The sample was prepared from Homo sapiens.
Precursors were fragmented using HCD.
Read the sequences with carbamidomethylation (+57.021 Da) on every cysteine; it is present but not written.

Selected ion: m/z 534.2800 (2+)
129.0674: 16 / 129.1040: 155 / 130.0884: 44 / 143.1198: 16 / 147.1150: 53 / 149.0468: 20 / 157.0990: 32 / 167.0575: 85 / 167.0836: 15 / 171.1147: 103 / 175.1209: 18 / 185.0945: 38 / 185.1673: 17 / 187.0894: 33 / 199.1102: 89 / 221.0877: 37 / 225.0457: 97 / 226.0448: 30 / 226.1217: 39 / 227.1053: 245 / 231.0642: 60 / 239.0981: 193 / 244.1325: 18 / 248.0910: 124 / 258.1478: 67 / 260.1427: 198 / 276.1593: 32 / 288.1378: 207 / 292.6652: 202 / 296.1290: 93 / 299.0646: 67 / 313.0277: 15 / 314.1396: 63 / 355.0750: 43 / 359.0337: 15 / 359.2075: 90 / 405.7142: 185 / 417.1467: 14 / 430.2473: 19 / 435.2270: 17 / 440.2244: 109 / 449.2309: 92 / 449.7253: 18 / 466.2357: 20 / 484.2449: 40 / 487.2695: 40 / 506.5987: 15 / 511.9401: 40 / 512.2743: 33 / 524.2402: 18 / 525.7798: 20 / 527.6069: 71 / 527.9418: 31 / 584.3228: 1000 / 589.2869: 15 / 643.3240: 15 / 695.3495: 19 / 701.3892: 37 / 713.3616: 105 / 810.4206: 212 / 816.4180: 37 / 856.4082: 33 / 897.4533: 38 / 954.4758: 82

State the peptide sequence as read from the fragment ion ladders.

The precursor ion at m/z 534.2800 carries charge 2+, so its neutral mass is 1066.545 Da.

For the y series, read from the C-terminus and start from water plus a proton (19.018):
y1 175.1209: +156.1031 = R
y3 359.2075: +184.0866 = a gap that may be P + S (this step gives no order)
y4 430.2473: +71.0398 = A
y5 487.2695: +57.0222 = G
y6 584.3228: +97.0533 = P
y7 713.3616: +129.0388 = E
y8 810.4206: +97.0590 = P
y9 897.4533: +87.0327 = S
y10 954.4758: +57.0225 = G
MH+ minus the last y ion: 113.08 = L/I

In the b series, reading runs from the N-terminus and begins at a proton (1.007):
b2 171.1147: +170.1074 = a gap that may be A + V, or G + L/I (this step gives no order)
b3 258.1478: +87.0331 = S
b5 484.2449: +226.0971 = a gap that may be E + P (this step gives no order)

The steps fix LGSPEPGA{184.0866}R, where a mass stands for residues that they leave open. Each L may be isoleucine.

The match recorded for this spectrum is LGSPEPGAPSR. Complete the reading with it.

Gap 184.0866 -> PS (184.085)
Calculated mass 1066.541 Da; observed 1066.545 Da.

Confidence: 99%
Ion assignments:
y1 175.1209
y3 359.2075
y4 430.2473
y5 487.2695
y6 584.3228
y6^2 292.6652
y7 713.3616
y8 810.4206
y8^2 405.7142
y9 897.4533
y9^2 449.2309
y10 954.4758
b2 171.1147
b3 258.1478
b5 484.2449
y7-18 695.3495
y9-18^2 440.2244
b5-18 466.2357
a2 143.1198
internal GA 129.0674
internal SP-28 157.0990
internal SP-18 167.0836
internal SP 185.0945
internal PE-28 199.1102
internal PGA 226.1217
internal PE 227.1053
internal SPE-18 296.1290
internal SPE 314.1396